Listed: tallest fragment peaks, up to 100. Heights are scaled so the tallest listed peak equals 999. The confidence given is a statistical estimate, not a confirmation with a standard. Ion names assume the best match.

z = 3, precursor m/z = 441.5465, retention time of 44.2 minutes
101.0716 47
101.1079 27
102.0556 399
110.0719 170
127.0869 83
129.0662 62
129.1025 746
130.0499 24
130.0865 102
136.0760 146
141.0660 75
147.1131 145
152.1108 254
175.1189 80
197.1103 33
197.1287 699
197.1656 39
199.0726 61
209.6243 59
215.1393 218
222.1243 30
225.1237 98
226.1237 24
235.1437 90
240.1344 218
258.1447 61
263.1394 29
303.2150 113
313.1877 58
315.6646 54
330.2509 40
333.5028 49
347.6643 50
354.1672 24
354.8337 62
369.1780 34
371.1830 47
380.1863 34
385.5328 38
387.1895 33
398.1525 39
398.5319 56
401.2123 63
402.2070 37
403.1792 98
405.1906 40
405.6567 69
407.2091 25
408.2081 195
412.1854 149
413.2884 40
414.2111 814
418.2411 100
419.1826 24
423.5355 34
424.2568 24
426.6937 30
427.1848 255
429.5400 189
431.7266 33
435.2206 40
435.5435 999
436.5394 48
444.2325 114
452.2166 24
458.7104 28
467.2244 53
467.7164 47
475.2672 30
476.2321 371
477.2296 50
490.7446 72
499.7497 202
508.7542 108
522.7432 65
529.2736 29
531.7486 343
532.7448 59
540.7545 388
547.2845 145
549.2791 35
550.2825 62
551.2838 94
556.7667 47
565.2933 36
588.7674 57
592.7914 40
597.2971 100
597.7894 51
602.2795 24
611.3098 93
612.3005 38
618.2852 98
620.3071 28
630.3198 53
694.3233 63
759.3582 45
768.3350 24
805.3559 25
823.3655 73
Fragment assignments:
ion	m/z
parent-H2O+++	435.5435
y1-H2O	129.1025
a1	102.0556
y8++	540.7545
y7++	476.2321
y8-H2O++	531.7486
y2++	152.1108
a2	215.1393
int(EK-H2O)	240.1344
y6++	412.1854
y1	147.1131
y4	547.2845
y7-CH4SO++	444.2325
y2	303.2150
y8-CH4SO++	508.7542
y1-NH3	130.0865
y3	418.2411
y9++	597.2971
y6-H2O++	403.1792
b2-H2O	225.1237
b5-H2O	611.3098
y6	823.3655
y3-NH3	401.2123
y5	694.3233
int(EK)	258.1447
y3++	209.6243
b9++	588.7674
y9+++	398.5319
y5-CH4SO++	315.6646
y5-CH4SO	630.3198
y7-H2O++	467.2244
y5++	347.6643
y7-NH3++	467.7164
y9-CH4SO++	565.2933
int(EKE-H2O)	369.1780
y6-CH4SO++	380.1863
int(EKE)	387.1895
y4-H2O	529.2736
imm(K)	101.1079
y6-H2O	805.3559
b3-H2O	354.1672
Proposed peptide: ELEKEM[Oxidation]EDRK (very high, 99%)
Calculated monoisotopic mass: 1321.6184 Da
Error: -0.5 ppm
Bond coverage: 9 of 9
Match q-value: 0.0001
From protein: Bud site selection protein 22 (BUD22, Q04347)
Position in protein: 434-443
Measured neutral mass: 1321.618 Da
Residues whose order the peaks leave open: none

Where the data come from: Taxonomy: Saccharomyces cerevisiae. Recorded for this sample: treatment: anti-FLAG pull-down (bait Xrn1-FLAG); extract: SDS-PAGE in-gel tryptic digest. Proteolysis: trypsin. Tandem mass spectra were obtained on Q Exactive by means of HCD fragmentation.